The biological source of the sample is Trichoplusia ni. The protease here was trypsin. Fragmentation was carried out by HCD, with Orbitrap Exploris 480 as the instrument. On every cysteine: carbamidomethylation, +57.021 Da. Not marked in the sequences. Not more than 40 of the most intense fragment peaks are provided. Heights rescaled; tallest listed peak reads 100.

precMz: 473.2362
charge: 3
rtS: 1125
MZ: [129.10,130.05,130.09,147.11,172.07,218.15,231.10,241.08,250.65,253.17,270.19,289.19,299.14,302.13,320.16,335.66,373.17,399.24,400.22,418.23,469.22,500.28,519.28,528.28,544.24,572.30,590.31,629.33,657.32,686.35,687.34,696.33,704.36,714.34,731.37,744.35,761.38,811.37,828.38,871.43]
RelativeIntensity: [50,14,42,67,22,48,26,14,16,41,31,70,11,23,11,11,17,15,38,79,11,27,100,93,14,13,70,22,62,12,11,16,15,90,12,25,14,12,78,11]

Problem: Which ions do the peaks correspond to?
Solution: y1-H2O 129.10, y1-NH3 130.09, y1 147.11, GN internal 172.07, y2 218.15, TE internal 231.10, b2-NH3 253.17, b2 270.19, y3 289.19, ATE internal 302.13, b5-H2O++ 320.16, ATEA internal 373.17, b3 399.24, y4-H2O 400.22, y4 418.23, a4 500.28, y5 519.28, b4 528.28, REEE internal 544.24, y6-H2O 572.30, y6 590.31, a5 629.33, b5 657.32, y7-H2O 686.35, y7-NH3 687.34, b6-H2O 696.33, y7 704.36, b6 714.34, y8-NH3 744.35, y8 761.38, b7 828.38

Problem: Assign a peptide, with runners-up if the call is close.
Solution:
1. IREEEGNATEAAK, 99%

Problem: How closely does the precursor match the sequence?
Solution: Calculated m/z: 473.2354; error: +1.6 ppm.